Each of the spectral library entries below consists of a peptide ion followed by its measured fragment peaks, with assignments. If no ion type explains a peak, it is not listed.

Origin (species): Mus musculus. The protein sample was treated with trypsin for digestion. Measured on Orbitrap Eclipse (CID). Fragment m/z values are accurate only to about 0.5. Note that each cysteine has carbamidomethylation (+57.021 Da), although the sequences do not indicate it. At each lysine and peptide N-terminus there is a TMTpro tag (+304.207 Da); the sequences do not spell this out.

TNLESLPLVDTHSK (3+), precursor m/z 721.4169
• 451.36; 34 (y1)
• 538.38; 88 (y2)
• 539.32; 14 (y2 iso1)
• 600.85; 41 (y8^2)
• 633.48; 9 (b3)
• 636.38; 8 (b9^2)
• 675.32; 35 (y3)
• 676.21; 20 (y3 iso1)
• 700.64; 70 (y10^2)
• 762.40; 12 (b4)
• 776.48; 19 (y4)
• 777.56; 8 (y4 iso1)
• 831.41; 16 (b5-18)
• 849.44; 22 (b5)
• 850.42; 12 (b5 iso1)
• 856.52; 28 (b13^2)
• 891.44; 38 (y5)
• 892.40; 20 (y5 iso1)
• 944.55; 34 (b6-18)
• 962.50; 100 (b6)
• 963.56; 44 (b6 iso1)
• 1200.72; 24 (y8)
• 1201.58; 18 (y8 iso1)
• 1271.78; 13 (b9)
Probability: 99%

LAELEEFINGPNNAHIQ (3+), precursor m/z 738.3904
• 397.25; 22 (y3)
• 425.89; 7 (y8^2)
• 468.33; 10 (y4)
• 482.63; 13 (y9^2)
• 495.24; 44 (b6^2)
• 539.37; 9 (y10^2)
• 568.78; 78 (b7^2)
• 582.19; 11 (y5)
• 618.41; 16 (b3)
• 625.46; 100 (b8^2)
• 682.34; 8 (b9^2)
• 710.99; 85 (b10^2)
• 793.40; 45 (y7)
• 833.37; 9 (y8-17)
• 834.30; 5 (y8-17 iso1)
• 850.39; 85 (y8)
• 851.24; 14 (y8 iso1)
• 860.40; 16 (b5)
• 873.43; 20 (b13^2)
• 909.03; 44 (b14^2)
• 964.51; 60 (y9)
• 965.38; 8 (y9 iso1)
• 989.59; 51 (b6)
• 1034.52; 13 (b16^2)
• 1136.59; 30 (b7)
• 1249.67; 13 (b8)
Probability: 99%

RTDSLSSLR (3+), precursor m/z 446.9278
• 175.12; 7 (y1)
• 339.21; 100 (b3^2)
• 389.18; 17 (y7^2)
• 441.08; 24 (prec-18^3)
• 462.51; 16 (y4)
• 526.23; 17 (b7^2)
• 574.07; 12 (b8-18^2)
• 575.32; 6 (y5)
• 582.88; 16 (b8^2)
• 662.40; 53 (y6)
• 663.40; 11 (y6 iso1)
Probability: 99%